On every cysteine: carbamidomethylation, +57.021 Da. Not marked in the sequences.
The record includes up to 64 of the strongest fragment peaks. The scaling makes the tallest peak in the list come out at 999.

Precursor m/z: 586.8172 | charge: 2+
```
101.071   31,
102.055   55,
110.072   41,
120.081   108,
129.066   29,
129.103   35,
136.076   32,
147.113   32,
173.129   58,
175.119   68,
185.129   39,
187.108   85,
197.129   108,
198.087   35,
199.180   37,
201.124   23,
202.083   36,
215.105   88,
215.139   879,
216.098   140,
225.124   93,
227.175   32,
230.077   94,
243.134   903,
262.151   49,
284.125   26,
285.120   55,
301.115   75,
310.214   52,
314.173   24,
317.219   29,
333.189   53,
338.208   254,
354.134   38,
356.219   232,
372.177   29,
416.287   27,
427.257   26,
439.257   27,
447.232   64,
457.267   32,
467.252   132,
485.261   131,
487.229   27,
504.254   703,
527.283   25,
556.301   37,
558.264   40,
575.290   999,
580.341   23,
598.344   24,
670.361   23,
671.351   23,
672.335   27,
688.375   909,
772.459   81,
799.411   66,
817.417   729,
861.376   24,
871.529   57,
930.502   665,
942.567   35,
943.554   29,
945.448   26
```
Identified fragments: y1 = 175.119; y2 = 262.151; y3 = 333.189; y4 = 447.232; y5 = 504.254; y6 = 575.290; y7 = 688.375; y8 = 817.417; y9 = 930.502; b2 = 243.134; b3 = 356.219; b4 = 485.261; b5 = 598.344; y5-NH3 = 487.229; y6-NH3 = 558.264; y7-H2O = 670.361; y7-NH3 = 671.351; y8-H2O = 799.411; b2-H2O = 225.124; b3-H2O = 338.208; b4-H2O = 467.252; b5-H2O = 580.341; a1 = 102.055; a2 = 215.139; a4 = 457.267; int AG-CO = 101.071; int AG = 129.066; int LA = 185.129; int IL-CO = 199.180; int IL = 227.175; int ELA = 314.173; int LELA = 427.257
Ranked matches: {"EILELAGNASR": 0.99}
Calculated monoisotopic mass: 1171.6197 Da | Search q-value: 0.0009 | Species: Homo sapiens | Observed mass: 1171.620 Da | Peptide ends: one end was not made by the enzyme

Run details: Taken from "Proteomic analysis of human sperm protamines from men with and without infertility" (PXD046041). This one is from Homo sapiens. Conditions of this sample: material: sperm; extract: acid-extracted protamines, gel bands of protamine 1 and 2. Cleavage enzyme: trypsin. Note that the instrument was Orbitrap Fusion Lumos.